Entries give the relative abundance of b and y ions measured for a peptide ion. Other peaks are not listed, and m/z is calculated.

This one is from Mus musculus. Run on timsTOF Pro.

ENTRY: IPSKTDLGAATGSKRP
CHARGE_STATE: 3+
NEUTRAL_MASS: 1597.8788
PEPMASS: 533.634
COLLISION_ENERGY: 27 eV
Ion m/z;relative abundance;assignment
298.176;18;b3
321.676;53;b6²⁺
323.188;42;y6²⁺
358.706;62;y7²⁺
394.225;24;y8²⁺
400.267;50;y3
406.729;25;b8²⁺
422.735;26;y9²⁺
426.271;39;b4
442.248;58;b9²⁺
477.766;36;b10²⁺
479.277;34;y10²⁺
487.299;34;y4
527.319;9;b5
528.290;18;b11²⁺
536.791;23;y11²⁺
544.320;63;y5
556.801;36;b12²⁺
587.315;62;y12²⁺
642.346;19;b6
645.368;57;y6
651.362;30;y13²⁺
694.878;85;y14²⁺
716.405;31;y7
742.415;19;b15²⁺
743.405;100;y15²⁺
755.430;4;b7
787.442;23;y8
812.451;35;b8
844.464;21;y9
883.488;18;b9
954.525;21;b10
957.548;24;y10
1072.575;12;y11

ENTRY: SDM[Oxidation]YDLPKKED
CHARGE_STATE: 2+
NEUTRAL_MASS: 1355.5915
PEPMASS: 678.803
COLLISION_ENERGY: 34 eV
Ion m/z;relative abundance;assignment
350.102;60;b3
391.182;60;y3
513.165;76;b4
519.277;27;y4
616.330;100;y5
628.192;72;b5
729.414;58;y6
741.276;89;b6
844.441;45;y7
966.424;29;b8
1007.504;54;y8

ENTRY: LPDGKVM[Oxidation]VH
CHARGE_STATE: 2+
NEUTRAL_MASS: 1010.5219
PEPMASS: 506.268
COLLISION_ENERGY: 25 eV
Ion m/z;relative abundance;assignment
326.171;70;b3
501.249;53;y4
610.356;28;b6
629.344;87;y5
686.365;63;y6
757.391;52;b7
801.392;81;y7
856.460;100;b8
898.445;80;y8

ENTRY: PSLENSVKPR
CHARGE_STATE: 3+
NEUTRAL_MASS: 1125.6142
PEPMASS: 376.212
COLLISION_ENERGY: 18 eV
Ion m/z;relative abundance;assignment
350.709;31;y6²⁺
400.267;38;y3
415.230;21;y7²⁺
427.219;30;b4
471.772;42;y8²⁺
499.335;26;y4
515.288;100;y9²⁺
541.262;23;b5
586.367;29;y5
628.294;32;b6
700.410;29;y6
829.453;27;y7

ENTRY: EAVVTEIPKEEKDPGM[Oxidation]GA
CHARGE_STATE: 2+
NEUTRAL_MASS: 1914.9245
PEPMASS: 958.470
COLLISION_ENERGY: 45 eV
Ion m/z;relative abundance;assignment
300.155;87;b3
399.224;25;b4
448.186;69;y5
500.271;79;b5
563.213;69;y6
629.314;51;b6
691.308;25;y7
742.398;35;b7
820.351;100;y8
949.393;96;y9

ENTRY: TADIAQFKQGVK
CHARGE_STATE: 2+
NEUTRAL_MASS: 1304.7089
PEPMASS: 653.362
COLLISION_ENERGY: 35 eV
Ion m/z;relative abundance;assignment
303.203;31;y3
401.203;12;b4
431.261;11;y4
472.240;32;b5
559.356;25;y5
600.299;22;b6
706.425;24;y6
747.367;27;b7
834.483;48;y7
875.462;19;b8
905.520;100;y8
1003.521;16;b9
1018.604;38;y9
1060.542;23;b10

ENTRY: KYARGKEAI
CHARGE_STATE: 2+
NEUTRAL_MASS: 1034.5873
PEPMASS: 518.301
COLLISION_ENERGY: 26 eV
Ion m/z;relative abundance;assignment
332.182;10;y3
460.277;3;y4
517.298;2;y5
519.304;100;b4
576.325;18;b5
673.399;7;y6
704.420;7;b6
744.436;29;y7
833.463;26;b7
904.500;11;b8
907.500;25;y8

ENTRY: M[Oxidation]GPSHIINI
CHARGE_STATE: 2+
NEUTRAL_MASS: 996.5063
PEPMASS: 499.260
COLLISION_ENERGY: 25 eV
Ion m/z;relative abundance;assignment
302.117;9;b3
359.229;12;y3
389.149;7;b4
472.313;6;y4
526.208;37;b5
609.372;7;y5
639.292;51;b6
696.404;6;y6
752.376;100;b7
793.457;22;y7
850.478;20;y8
866.419;46;b8

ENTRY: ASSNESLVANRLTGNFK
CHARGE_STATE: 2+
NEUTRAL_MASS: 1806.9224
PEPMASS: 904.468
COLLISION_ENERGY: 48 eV
Ion m/z;relative abundance;assignment
360.151;75;b4
408.224;68;y3
465.246;69;y4
489.194;40;b5
566.293;78;y5
576.226;64;b6
689.310;24;b7
788.378;54;b8
835.478;36;y7
949.521;100;y8
1020.559;36;y9

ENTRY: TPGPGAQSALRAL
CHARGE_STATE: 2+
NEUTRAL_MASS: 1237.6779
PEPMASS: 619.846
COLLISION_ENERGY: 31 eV
Ion m/z;relative abundance;assignment
359.240;96;y3
410.203;78;b5
543.361;41;y5
630.393;59;y6
696.331;100;b8
758.452;34;y7
829.489;48;y8
886.510;69;y9
983.563;48;y10
1040.585;32;y11

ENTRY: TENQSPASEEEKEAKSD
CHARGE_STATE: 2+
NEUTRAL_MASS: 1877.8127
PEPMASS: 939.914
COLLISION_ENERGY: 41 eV
Ion m/z;relative abundance;assignment
345.140;100;b3
349.172;38;y3
420.209;52;y4
473.199;60;b4
549.251;73;y5
560.231;62;b5
677.346;39;y6
728.321;29;b7
806.389;43;y7
935.432;58;y8
944.396;13;b9
1064.474;56;y9